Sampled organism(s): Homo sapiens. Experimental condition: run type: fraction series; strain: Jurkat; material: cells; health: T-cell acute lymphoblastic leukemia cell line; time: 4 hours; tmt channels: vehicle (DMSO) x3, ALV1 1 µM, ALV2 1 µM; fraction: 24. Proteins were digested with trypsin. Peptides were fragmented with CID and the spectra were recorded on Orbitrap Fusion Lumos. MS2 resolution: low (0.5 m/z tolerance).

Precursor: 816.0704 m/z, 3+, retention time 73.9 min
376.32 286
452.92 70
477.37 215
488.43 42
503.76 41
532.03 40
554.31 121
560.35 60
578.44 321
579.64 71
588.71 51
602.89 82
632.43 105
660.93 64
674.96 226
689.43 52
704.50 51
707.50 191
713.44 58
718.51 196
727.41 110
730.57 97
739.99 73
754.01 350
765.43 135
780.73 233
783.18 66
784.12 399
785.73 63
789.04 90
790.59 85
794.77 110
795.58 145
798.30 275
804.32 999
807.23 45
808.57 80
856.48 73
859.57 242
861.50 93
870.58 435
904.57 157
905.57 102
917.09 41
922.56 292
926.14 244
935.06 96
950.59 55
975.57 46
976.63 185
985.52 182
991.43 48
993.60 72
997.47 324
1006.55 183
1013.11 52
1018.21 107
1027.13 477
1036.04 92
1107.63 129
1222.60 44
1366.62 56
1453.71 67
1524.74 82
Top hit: [+229.1629]-SENGLEFTS[+27.9949]SGSANTETTK[+229.1629]
ID confidence: fair
Not ruled out: [+229.1629]-SENGLEFTSS[+27.9949]GSANTETTK[+229.1629] (speculative)
Protein's organism: Homo sapiens | Precursor neutral mass: 2445.189 Da
Ions assigned, taking the likeliest candidate: 1027.13 = b18-18^2+, 870.58 = b15^2+, 754.01 = b13-18^2+, 578.44 = y3, 922.56 = y6, 376.32 = y1, 926.14 = b16-18^2+, 859.57 = b6, 674.96 = b11-18^2+, 477.37 = y2, 718.51 = b12-18^2+, 707.50 = y4, 976.63 = b17-18^2+ or y7-17, 1006.55 = b7, 985.52 = b17^2+, 904.57 = y6-18, 1107.63 = b8, 554.31 = b8^2+, 727.41 = b12^2+, 794.77 = y13^2+, 730.57 = b5, 935.06 = b16^2+ or y16-18^2+, 861.50 = b15-18^2+, 1036.04 = b18^2+, 790.59 = y5-18, 1524.74 = b13, 602.89 = b9-18^2+, 808.57 = y5, 993.60 = y7, 579.64 = y3 13C, 1453.71 = b12, 713.44 = b5-17, 1366.62 = b11, 689.43 = y4-18, 975.57 = y7-18, 1222.60 = b9, 503.76 = b7^2+